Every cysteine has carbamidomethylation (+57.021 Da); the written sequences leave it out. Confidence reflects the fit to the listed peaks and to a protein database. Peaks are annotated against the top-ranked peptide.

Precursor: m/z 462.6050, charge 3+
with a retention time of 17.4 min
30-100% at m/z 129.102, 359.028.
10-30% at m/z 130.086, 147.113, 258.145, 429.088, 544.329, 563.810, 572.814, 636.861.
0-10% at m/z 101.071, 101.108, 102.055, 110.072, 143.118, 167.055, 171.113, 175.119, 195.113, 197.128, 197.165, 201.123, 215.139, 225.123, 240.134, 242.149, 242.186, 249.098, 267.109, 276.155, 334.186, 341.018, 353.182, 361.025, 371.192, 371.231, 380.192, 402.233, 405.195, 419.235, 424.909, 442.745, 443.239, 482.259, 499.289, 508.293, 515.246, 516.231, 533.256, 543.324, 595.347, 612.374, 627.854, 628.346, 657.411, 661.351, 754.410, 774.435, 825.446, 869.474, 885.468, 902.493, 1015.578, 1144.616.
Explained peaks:
y1 +K 147.113
y2 +E 276.155
y3 +E 405.195
y4 +Q 533.256
y5 +K 661.351
y6 +L 774.435
y7 +Q 902.493
y8 +L 1015.578
y8++ 508.293
y9 +E 1144.616
y9++ 572.814
y10++ +K 636.861
y10+++ 424.909
b2 +LK 242.186
b3 +E 371.231
b5 +LQ 612.374
y1-H2O 129.102
y1-NH3 130.086
y2-H2O 258.145
y4-H2O 515.246
y4-NH3 516.231
y7-NH3 885.468
y7-H2O++ 442.745
y7-NH3++ 443.239
y8-H2O++ 499.289
y9-H2O++ 563.810
y10-H2O++ 627.854
y10-NH3++ 628.346
b5-NH3 595.347
int. ELQ-H2O 353.182
int. ELQ 371.192
imm(Q) 101.071
imm(K) 101.108
imm(E) 102.055
Candidate sequences:
* LKELQLKQEEK 99%
Modified residues: none | Formula: C61H108N16O20 | Error: +0.4 ppm | Protein: Meiosis-specific nuclear structural protein 1 (MNS1, Q8NEH6) | Residues: 82-92

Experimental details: In terms of species, the sample is from Homo sapiens. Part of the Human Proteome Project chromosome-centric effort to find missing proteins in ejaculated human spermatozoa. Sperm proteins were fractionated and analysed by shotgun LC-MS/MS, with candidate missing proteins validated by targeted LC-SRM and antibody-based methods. Conditions of this sample: material: ejaculated spermatozoa. Proteolysis was carried out with trypsin. Precursor fragmentation: HCD.